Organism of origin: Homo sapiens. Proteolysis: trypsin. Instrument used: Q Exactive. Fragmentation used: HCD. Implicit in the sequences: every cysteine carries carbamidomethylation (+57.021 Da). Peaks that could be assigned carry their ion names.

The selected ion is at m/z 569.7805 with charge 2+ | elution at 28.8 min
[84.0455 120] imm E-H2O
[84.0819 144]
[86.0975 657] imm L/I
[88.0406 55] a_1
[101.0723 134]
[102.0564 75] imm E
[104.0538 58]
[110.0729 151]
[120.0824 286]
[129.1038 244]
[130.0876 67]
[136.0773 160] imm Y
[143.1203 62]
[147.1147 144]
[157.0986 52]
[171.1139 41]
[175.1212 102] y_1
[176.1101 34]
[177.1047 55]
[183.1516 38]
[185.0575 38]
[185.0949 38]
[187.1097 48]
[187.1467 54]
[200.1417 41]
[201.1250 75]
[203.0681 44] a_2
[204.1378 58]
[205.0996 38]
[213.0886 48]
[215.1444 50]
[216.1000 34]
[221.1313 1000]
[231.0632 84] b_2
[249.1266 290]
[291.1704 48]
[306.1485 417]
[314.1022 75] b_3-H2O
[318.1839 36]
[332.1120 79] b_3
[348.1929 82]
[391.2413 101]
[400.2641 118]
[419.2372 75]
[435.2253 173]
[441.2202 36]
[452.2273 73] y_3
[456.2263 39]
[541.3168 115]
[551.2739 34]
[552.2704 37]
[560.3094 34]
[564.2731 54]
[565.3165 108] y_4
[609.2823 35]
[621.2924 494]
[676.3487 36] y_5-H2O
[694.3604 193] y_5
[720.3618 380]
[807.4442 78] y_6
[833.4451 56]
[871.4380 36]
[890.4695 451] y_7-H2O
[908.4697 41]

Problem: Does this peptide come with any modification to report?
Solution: Modifications to report: none.

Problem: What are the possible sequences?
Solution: DDTLELYNR - very high

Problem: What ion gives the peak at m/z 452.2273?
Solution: The ion y_3 accounts for m/z 452.2273: the last 3 residues (YNR), charge 1+.

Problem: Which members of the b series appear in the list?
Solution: b2 and b3.